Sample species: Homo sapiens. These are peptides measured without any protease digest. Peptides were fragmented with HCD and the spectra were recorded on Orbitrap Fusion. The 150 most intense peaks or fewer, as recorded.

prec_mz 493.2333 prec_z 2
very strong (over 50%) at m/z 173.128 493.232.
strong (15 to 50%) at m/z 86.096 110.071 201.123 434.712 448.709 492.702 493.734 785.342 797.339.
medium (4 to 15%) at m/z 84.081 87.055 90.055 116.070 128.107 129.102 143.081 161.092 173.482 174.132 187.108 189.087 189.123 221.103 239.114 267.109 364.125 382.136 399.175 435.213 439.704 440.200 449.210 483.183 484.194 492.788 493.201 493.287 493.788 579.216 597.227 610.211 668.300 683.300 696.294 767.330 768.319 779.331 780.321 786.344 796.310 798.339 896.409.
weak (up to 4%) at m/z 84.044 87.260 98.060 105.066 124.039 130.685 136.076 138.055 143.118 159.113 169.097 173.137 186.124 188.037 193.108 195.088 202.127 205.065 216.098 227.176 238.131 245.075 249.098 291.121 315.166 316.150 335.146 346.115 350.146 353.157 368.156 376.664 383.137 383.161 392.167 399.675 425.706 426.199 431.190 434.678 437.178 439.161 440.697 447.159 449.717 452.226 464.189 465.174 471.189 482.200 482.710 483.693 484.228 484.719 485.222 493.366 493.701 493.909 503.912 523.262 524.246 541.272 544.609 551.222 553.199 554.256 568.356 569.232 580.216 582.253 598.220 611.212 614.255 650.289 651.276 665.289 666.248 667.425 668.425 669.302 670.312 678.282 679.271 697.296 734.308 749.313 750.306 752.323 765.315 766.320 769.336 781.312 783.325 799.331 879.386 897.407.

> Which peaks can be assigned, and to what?
Imm-E-H2O at 84.044, Imm-L/I at 86.096, Imm-N at 87.055, y1 at 90.055, Imm-H at 110.071, a2 at 173.128, a2 M+1 at 174.132, y2 at 189.123, b2 at 201.123, b2 M+1 at 202.127, int(TN) at 216.098, int(HT-H2O) at 221.103, int(HT) at 239.114, int(DE) at 245.075, int(EH-H2O) at 249.098, int(EH) at 267.109, int(TNV) at 315.166, b3 at 316.150, int(HTN-H2O) at 335.146, int(EHT-H2O) at 350.146, int(HTN) at 353.157, int(DEH-H2O) at 364.125, int(EHT) at 368.156, int(DEH) at 382.136, int(DEH) M+1 at 383.137, b7++ at 399.175, b7++ M+1 at 399.675, b8-H2O++ at 439.704, b8-NH3++ at 440.200, b8++ at 448.709, b8++ M+1 at 449.210, int(HTNV) at 452.226, int(EHTN) at 482.200, int(DEHT) at 483.183, precursor-H2O++ at 484.228, precursor-NH3++ at 484.719, precursor-NH3++ M+1 at 485.222, precursor++ at 493.232, y5-H2O at 523.262, y5-NH3 at 524.246, y5 at 541.272, a5 at 554.256, b5 at 582.253, b6-H2O at 665.289, y6 at 670.312, b6 at 683.300, y7-H2O at 767.330, y7-NH3 at 768.319, b7-H2O at 779.331, b7-NH3 at 780.321, y7 at 785.342, y7 M+1 at 786.344, b7 at 797.339, b7 M+1 at 798.339, b8-NH3 at 879.386, b8 at 896.409, b8 M+1 at 897.407

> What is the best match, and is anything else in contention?
SIDEHTNVA
Confidence: 0.99

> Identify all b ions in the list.
b2, b3, b5, b6, b7 and b8.